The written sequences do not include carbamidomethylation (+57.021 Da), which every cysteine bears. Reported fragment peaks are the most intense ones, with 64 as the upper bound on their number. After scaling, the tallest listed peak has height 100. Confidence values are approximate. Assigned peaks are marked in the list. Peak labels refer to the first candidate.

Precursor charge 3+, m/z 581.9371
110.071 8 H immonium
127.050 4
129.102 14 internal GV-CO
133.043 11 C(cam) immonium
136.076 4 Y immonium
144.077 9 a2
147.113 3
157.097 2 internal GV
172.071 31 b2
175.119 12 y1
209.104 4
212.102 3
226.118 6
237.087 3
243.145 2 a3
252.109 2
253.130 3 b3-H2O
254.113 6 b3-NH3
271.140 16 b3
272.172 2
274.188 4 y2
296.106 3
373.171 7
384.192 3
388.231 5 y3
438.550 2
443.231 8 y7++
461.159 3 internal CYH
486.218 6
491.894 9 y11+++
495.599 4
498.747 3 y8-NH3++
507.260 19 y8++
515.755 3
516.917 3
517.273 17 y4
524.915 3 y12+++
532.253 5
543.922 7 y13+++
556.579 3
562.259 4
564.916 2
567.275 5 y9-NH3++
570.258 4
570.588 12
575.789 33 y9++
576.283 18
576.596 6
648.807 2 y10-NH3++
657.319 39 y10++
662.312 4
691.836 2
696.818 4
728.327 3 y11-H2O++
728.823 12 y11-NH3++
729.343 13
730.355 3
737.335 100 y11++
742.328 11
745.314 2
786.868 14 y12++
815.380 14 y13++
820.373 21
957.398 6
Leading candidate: NGVCYHQRPDENVR (prob. 0.99)
Modified residues: only the fixed ones | Precursor mass error: -0.7 ppm | Source protein: Transmembrane protein 190 (TMEM190, Q8WZ59) | Neutral mass: 1742.789 Da

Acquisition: The sample is from Homo sapiens. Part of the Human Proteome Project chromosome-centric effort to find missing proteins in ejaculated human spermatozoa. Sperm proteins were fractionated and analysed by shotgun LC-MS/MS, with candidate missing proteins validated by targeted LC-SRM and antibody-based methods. Recorded for this sample: material: ejaculated spermatozoa. Proteolysis: trypsin. The technique used to fragment the peptides was HCD.